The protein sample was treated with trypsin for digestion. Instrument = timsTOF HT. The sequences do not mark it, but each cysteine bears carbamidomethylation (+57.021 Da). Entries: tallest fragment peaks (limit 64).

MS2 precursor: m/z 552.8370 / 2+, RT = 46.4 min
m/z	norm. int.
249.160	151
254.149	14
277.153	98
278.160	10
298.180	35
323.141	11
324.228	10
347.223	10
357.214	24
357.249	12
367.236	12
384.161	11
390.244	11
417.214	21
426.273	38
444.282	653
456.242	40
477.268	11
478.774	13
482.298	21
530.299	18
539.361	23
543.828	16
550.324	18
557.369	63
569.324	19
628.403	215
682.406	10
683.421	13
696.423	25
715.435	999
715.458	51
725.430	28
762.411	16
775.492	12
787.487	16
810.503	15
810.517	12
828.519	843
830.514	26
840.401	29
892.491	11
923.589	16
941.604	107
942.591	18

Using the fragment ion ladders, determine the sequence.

Charge 2+ and m/z 552.8370 put the neutral mass of the precursor at 1103.659 Da.

From the C-terminus, the y series, with water plus one proton (19.018) as its origin:
y? 347.223: +328.205 = residues not identified by this step
y? 444.282: +97.059 = P
y? 557.369: +113.087 = L/I
y? 628.403: +71.034 = A
y? 715.435: +87.032 = S
y? 828.519: +113.084 = L/I
y? 941.604: +113.085 = L/I
Step from the last y ion to MH+: 163.06 = Y

b-ion series, N-terminus onward, starting at 1.007 (a proton):
b2 277.153: +276.146 = tentatively L/I + Y, order unknown
b3 390.244: +113.091 = L/I
b4 477.268: +87.024 = S

Partial sequence: YLLSALP<gap 328.205>. L stands for leucine or isoleucine, which have the same mass.

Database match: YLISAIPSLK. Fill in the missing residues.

328.205 = SLK (calculated 328.211)
Its calculated mass is 1103.659 Da, and the precursor gives 1103.659.

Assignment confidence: 99%
Assignments:
715.435 → y7
828.519 → y8
444.282 → y4
628.403 → y6
249.160 → a2
941.604 → y9
277.153 → b2
557.369 → y5
426.273 → y4-H2O
539.361 → y5-H2O
530.299 → b5-H2O
543.828 → prec-H2O 2+
923.589 → y9-H2O
810.503 → y8-H2O
390.244 → b3
477.268 → b4
347.223 → y3